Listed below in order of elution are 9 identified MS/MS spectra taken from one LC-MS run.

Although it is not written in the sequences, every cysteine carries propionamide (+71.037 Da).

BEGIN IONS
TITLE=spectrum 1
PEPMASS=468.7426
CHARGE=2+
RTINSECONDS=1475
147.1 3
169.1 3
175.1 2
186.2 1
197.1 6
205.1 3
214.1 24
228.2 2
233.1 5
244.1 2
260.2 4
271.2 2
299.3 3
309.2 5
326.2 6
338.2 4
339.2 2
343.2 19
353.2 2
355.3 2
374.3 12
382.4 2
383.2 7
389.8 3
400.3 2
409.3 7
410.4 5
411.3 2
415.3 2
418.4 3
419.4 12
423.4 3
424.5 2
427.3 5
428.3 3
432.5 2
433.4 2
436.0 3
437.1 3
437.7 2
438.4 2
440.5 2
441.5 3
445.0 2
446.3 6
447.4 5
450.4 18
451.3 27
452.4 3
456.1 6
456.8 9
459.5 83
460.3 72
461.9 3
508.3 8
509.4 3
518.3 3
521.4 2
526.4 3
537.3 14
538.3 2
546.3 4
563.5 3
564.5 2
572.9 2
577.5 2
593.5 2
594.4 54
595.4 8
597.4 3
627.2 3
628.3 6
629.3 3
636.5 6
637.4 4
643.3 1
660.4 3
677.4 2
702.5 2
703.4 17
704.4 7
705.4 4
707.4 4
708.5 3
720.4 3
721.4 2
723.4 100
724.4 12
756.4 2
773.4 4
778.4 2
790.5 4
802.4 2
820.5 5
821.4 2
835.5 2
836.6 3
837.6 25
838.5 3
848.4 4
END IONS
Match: VNEGYNIK - 99%
Modifications: none
Calculated mass: 935.4712 Da
Precursor mass error: -0.6 ppm
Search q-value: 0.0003
Ions assigned: y_1+ (147.1), b_2-NH3+ (197.1), b_2+ (214.1), y_2+ (260.2), b_3-NH3+ (326.2), b_3+ (343.2), y_3+ (374.3), b_4-NH3+ (383.2), y_7++ (419.4), precursor-H2O++ (459.5), y_4+ (537.3), y_4+ M+1 (538.3), b_5-NH3+ (546.3), y_5+ (594.4), y_5+ M+1 (595.4), y_6+ (723.4), y_6+ M+1 (724.4), b_7-NH3+ (773.4), y_7+ (837.6), y_7+ M+1 (838.5)

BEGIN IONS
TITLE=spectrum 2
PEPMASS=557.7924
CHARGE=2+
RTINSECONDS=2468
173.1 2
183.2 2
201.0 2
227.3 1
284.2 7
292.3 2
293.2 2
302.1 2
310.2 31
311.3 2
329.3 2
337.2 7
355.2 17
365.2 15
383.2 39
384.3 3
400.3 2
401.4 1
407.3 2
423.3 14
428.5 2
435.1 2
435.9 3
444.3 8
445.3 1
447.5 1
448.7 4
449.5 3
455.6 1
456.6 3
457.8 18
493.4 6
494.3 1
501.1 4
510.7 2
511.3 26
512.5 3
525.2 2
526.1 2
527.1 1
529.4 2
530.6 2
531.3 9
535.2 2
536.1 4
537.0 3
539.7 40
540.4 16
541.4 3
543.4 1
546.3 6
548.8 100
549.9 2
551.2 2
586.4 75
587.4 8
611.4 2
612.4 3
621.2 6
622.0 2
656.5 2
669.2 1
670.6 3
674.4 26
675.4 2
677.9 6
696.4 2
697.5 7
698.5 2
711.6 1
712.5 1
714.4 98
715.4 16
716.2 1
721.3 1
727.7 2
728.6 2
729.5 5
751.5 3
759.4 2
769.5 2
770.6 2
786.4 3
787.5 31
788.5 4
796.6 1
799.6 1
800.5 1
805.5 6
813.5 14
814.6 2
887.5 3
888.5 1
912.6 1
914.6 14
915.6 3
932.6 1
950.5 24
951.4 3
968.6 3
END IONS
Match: EATVQYLYK - 99%
Modifications: none
Calculated mass: 1113.5706 Da
Precursor mass error: -0.3 ppm
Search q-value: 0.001
Ions assigned: b_3-H2O+ (284.2), y_2-NH3+ (293.2), y_2+ (310.2), b_4-H2O+ (383.2), b_4-H2O+ M+1 (384.3), y_3+ (423.3), y_7++ (457.8), y_8++ (493.4), b_5-H2O+ (511.3), b_5-H2O+ M+1 (512.5), b_5+ (529.4), precursor-H2O++ (548.8), y_4+ (586.4), y_4+ M+1 (587.4), b_6-H2O+ (674.4), y_5-H2O+ (696.4), y_5-NH3+ (697.5), y_5-NH3+ M+1 (698.5), y_5+ (714.4), y_5+ M+1 (715.4), b_7-H2O+ (787.5), b_7+ (805.5), y_6+ (813.5), y_6+ M+1 (814.6), y_7+ (914.6), y_7+ M+1 (915.6), b_8-H2O+ (950.5)

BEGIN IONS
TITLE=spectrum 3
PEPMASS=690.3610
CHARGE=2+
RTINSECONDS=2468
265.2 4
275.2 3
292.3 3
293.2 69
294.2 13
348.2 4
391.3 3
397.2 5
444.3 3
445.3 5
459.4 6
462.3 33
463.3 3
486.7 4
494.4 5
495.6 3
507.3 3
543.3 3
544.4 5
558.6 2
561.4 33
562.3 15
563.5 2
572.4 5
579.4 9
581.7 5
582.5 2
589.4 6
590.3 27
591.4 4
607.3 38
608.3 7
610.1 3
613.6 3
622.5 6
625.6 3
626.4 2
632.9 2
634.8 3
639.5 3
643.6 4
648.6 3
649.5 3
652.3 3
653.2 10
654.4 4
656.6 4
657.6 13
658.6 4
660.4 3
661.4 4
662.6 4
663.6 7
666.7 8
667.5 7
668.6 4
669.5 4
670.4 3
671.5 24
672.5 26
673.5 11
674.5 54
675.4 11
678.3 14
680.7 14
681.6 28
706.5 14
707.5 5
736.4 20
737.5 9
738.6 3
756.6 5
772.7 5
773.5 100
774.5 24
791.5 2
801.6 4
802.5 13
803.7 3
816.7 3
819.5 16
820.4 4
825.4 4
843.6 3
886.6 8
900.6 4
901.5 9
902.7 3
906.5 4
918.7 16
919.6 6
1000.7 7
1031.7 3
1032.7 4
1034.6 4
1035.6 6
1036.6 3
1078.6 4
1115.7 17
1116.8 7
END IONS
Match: YTDNIVIVNSNK - 99%
Modifications: none
Calculated mass: 1378.7092 Da
Precursor mass error: -1.3 ppm
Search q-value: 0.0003
Ions assigned: b_2+ (265.2), y_3+ (348.2), y_4-H2O+ (444.3), y_4-NH3+ (445.3), y_4+ (462.3), y_4+ M+1 (463.3), y_5+ (561.4), y_5+ M+1 (562.3), a_5+ (579.4), b_5-H2O+ (589.4), b_5-NH3+ (590.3), b_5-NH3+ M+1 (591.4), b_5+ (607.3), b_5+ M+1 (608.3), y_6+ (674.5), y_6+ M+1 (675.4), precursor-H2O++ (681.6), b_6+ (706.5), b_6+ M+1 (707.5), y_7+ (773.5), y_7+ M+1 (774.5), b_7-H2O+ (801.6), b_7-NH3+ (802.5), b_7-NH3+ M+1 (803.7), b_7+ (819.5), b_7+ M+1 (820.4), y_8+ (886.6), b_8-H2O+ (900.6), b_8-NH3+ (901.5), b_8-NH3+ M+1 (902.7), b_8+ (918.7), b_8+ M+1 (919.6), y_9+ (1000.7), b_9+ (1032.7), y_10+ (1115.7), y_10+ M+1 (1116.8)

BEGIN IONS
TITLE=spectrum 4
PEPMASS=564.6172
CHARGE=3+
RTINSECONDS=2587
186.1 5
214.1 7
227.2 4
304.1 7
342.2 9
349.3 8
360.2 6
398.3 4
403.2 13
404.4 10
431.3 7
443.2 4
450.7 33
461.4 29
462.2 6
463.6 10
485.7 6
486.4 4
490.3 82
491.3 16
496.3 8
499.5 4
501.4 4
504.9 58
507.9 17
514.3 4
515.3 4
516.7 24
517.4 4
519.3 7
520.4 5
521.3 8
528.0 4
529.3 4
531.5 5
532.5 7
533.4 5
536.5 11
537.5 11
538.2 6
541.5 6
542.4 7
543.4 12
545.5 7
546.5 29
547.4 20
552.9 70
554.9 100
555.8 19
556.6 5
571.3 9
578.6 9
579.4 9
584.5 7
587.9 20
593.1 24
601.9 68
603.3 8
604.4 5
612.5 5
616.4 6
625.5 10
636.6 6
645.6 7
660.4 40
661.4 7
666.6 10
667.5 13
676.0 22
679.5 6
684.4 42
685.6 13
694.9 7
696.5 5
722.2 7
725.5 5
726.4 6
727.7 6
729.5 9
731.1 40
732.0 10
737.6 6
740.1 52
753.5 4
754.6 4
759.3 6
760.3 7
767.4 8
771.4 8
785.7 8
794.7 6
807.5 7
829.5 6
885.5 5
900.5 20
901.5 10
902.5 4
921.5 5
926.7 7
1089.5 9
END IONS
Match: NVQTQLSNM(ox)GISVER - 99%
Modifications: oxidation on M9
Calculated mass: 1690.8308 Da
Precursor mass error: -0.6 ppm
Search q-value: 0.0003
Ions assigned: a_2+ (186.1), b_2+ (214.1), y_2+ (304.1), b_3+ (342.2), y_3+ (403.2), y_8++ (461.4), y_4+ (490.3), y_4+ M+1 (491.3), y_9++ (504.9), b_9-H2O++ (507.9), b_9++ (516.7), b_10-H2O++ (536.5), a_5+ (543.4), b_5+ (571.3), b_11-H2O++ (593.1), b_11++ (601.9), y_5+ (603.3), y_11++ (625.5), y_6+ (660.4), y_6+ M+1 (661.4), y_12++ (676.0), b_6+ (684.4), y_13-H2O++ (731.1), y_13++ (740.1), b_7+ (771.4), y_7+ (807.5), b_8+ (885.5), y_8+ (921.5), b_10+ (1089.5)

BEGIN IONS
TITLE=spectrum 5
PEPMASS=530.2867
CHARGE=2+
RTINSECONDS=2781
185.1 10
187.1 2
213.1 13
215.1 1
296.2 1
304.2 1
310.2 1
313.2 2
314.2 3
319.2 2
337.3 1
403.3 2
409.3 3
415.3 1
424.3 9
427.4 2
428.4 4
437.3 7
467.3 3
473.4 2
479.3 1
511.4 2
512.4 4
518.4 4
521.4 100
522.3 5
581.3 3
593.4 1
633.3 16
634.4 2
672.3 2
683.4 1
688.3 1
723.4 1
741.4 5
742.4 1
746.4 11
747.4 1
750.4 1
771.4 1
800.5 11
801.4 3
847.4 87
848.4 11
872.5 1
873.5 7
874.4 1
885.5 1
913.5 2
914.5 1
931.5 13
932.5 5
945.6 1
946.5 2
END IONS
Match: LVTLDDVER - 99%
Modifications: none
Calculated mass: 1058.5608 Da
Precursor mass error: -1.8 ppm
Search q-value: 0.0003
Ions assigned: a_2+ (185.1), b_2+ (213.1), b_3+ (314.2), b_4-H2O+ (409.3), y_7++ (424.3), b_4+ (427.4), y_4+ (518.4), precursor-H2O++ (521.4), y_5+ (633.3), y_5+ M+1 (634.4), y_6+ (746.4), y_6+ M+1 (747.4), y_7+ (847.4), y_7+ M+1 (848.4)

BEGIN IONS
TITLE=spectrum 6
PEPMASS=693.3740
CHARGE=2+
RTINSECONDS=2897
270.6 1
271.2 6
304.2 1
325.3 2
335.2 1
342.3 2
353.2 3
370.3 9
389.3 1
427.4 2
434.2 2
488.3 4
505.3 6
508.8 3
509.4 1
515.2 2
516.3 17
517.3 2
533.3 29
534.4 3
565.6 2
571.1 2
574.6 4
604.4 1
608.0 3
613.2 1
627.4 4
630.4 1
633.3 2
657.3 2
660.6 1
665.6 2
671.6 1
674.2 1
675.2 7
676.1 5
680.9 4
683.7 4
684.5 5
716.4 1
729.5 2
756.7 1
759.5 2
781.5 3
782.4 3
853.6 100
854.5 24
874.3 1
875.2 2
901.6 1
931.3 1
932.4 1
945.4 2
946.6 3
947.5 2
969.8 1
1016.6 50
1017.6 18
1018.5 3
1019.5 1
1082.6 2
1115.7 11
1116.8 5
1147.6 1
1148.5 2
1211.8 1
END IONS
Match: GNVVYPEPIIER - 99%
Modifications: none
Calculated mass: 1384.7351 Da
Precursor mass error: -1.2 ppm
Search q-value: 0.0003
Ions assigned: b_3+ (271.2), a_4+ (342.3), b_4-NH3+ (353.2), b_4+ (370.3), y_7++ (427.4), a_5+ (505.3), y_8++ (508.8), b_5-NH3+ (516.3), b_5-NH3+ M+1 (517.3), b_5+ (533.3), b_5+ M+1 (534.4), y_10++ (608.0), y_5+ (627.4), precursor-H2O++ (684.5), y_7+ (853.6), y_7+ M+1 (854.5), y_8+ (1016.6), y_8+ M+1 (1017.6), y_9+ (1115.7), y_9+ M+1 (1116.8)

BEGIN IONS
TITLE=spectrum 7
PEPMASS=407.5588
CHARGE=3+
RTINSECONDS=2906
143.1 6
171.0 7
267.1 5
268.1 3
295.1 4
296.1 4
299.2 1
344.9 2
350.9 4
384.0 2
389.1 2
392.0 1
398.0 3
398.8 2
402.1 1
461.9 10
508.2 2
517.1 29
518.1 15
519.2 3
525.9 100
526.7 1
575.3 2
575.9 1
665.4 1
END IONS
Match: AVQTFEKLER - 90%
Modifications: none
Calculated mass: 1219.6561 Da
Precursor mass error: -1.2 ppm
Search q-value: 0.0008
Ions assigned: a_2+ (143.1), b_2+ (171.0), y_8+++ (350.9), y_7++ (461.9), y_8-H2O++ or y_8-NH3++ (517.1), y_8++ (525.9)

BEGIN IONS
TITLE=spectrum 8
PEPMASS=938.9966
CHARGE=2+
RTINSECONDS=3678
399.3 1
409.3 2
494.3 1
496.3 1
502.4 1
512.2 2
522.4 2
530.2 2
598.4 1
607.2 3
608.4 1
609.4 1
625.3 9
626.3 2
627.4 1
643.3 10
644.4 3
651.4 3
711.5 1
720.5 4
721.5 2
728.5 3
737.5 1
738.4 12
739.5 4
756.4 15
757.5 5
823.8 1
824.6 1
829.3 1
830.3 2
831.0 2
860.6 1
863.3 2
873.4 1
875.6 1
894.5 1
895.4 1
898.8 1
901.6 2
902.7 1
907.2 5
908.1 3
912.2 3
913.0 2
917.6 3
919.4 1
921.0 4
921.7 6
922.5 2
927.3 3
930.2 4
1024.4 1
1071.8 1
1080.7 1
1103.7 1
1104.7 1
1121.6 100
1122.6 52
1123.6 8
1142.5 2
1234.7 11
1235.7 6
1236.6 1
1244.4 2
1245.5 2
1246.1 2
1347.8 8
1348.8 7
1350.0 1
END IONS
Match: IESSIIIPPYSDTLNSK - 90%
Modifications: none
Calculated mass: 1875.9830 Da
Precursor mass error: -2.3 ppm
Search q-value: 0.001
Ions assigned: b_5-H2O+ (512.2), b_5+ (530.2), b_6-H2O+ (625.3), b_6-H2O+ M+1 (626.3), b_6+ (643.3), b_6+ M+1 (644.4), a_7+ (728.5), b_7-H2O+ (738.4), b_7-H2O+ M+1 (739.5), b_7+ (756.4), b_7+ M+1 (757.5), y_8+ (927.3), precursor-H2O++ (930.2), y_10+ (1121.6), y_10+ M+1 (1122.6), y_11+ (1234.7), y_11+ M+1 (1235.7), y_12+ (1347.8), y_12+ M+1 (1348.8)

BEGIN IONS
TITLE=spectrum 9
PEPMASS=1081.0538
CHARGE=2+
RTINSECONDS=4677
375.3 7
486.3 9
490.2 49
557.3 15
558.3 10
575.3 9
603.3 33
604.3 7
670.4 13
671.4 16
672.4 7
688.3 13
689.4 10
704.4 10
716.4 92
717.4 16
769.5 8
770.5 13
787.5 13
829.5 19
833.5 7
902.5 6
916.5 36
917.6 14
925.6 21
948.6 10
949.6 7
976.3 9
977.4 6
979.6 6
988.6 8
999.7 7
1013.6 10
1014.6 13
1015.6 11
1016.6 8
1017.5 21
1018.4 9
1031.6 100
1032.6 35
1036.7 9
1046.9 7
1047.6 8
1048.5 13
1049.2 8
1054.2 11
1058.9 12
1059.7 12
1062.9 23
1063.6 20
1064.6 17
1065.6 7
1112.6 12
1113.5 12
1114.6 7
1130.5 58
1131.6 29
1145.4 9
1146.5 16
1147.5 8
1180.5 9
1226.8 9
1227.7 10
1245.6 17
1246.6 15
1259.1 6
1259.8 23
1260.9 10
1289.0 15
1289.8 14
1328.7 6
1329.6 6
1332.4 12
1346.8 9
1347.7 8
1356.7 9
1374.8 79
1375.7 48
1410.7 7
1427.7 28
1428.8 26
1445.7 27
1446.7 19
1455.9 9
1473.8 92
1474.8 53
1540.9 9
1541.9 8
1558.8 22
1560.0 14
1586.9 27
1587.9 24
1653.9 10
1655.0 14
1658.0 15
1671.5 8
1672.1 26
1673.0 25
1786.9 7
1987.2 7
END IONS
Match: ELNFAIVDEVDSILIDEAR - 99%
Modifications: none
Calculated mass: 2160.0950 Da
Precursor mass error: -0.9 ppm
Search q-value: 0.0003
Ions assigned: y_3+ (375.3), b_4-H2O+ (486.3), y_4+ (490.2), b_5-H2O+ (557.3), b_5+ (575.3), y_5+ (603.3), y_5+ M+1 (604.3), b_6-H2O+ (670.4), b_6-NH3+ (671.4), b_6-NH3+ M+1 (672.4), b_6+ or y_12++ (688.3), y_6+ (716.4), y_6+ M+1 (717.4), b_7-H2O+ (769.5), b_7-NH3+ (770.5), b_7+ (787.5), y_7+ (829.5), b_8+ (902.5), y_8+ (916.5), y_8+ M+1 (917.6), b_9-H2O+ or y_9-H2O+ (1013.6), y_9+ (1031.6), y_9+ M+1 (1032.6), b_10-H2O+ or y_10-H2O+ (1112.6), b_10-NH3+ or y_10-NH3+ (1113.5), y_10+ or b_10+ (1130.5), b_11-H2O+ (1227.7), b_11+ (1245.6), b_11+ M+1 (1246.6), y_12-H2O+ (1356.7), y_12+ (1374.8), y_12+ M+1 (1375.7), b_13-H2O+ (1427.7), b_13-H2O+ M+1 (1428.8), b_13+ (1445.7), b_13+ M+1 (1446.7), y_13+ (1473.8), y_13+ M+1 (1474.8), b_14-H2O+ (1540.9), b_14+ (1558.8), b_14+ M+1 (1560.0), y_14+ (1586.9), y_14+ M+1 (1587.9), b_15-H2O+ (1653.9), b_15-NH3+ (1655.0), y_15+ (1658.0)

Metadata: The biological material was derived from Clostridioides difficile 630. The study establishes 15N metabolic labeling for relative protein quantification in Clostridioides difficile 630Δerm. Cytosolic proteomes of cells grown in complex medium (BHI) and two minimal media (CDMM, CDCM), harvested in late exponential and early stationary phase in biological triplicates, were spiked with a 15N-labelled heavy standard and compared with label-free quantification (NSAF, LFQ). Conditions of this sample: strain: 630Δerm; material: cells; extract: cytosolic protein fraction; medium: brain heart infusion (BHI) complex medium; time: late exponential phase; internal standard: 15N-labelled cells grown on 15N-CDCM. The proteins had been digested by trypsin. MS/MS on LTQ Orbitrap Velos, fragmentation by CID. Fragment masses are of low resolution, good to about 0.5 m/z.